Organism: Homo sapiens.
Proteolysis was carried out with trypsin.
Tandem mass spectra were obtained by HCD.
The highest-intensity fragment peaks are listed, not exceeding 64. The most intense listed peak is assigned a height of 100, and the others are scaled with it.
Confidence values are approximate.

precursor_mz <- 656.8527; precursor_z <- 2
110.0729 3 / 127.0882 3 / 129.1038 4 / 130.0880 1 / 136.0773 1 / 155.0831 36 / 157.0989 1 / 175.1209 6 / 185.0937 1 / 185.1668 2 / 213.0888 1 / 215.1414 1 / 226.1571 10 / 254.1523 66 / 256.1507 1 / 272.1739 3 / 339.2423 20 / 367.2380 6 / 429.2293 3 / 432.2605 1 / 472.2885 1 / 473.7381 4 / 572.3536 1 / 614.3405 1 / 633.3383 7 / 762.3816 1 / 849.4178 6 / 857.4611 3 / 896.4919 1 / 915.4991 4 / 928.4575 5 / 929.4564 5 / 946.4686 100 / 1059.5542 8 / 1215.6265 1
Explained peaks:
- y1 +R, 175.12
- y4 +GLS, 432.26
- y6 +SN, 633.34
- y7 +E, 762.38
- y8 +S, 849.42
- y9 +P, 946.47
- y9^2, 473.74
- y10 +I, 1059.55
- b2 +PG, 155.08
- b3 +V, 254.15
- b4 +I, 367.24
- y9-18, 928.46
- a2, 127.09
- a3, 226.16
- a4, 339.24
- int. GV-28, 129.10
- int. GV, 157.10
- int. PS, 185.09
- y9-18 isotope, 929.46
Leading candidate: PGVIPSESNGLSR
How sure: 99%
Modifications: none
Chemical formula: C55H93N17O20
Theoretical neutral mass: 1311.6783 Da
Precursor error: +9.6 ppm
Intensity explained: 91%
Cleavages seen: 8 of 12
Protein match: Ubiquitin carboxyl-terminal hydrolase 1 (USP1, O94782)
Location: 2-14
Organism: Homo sapiens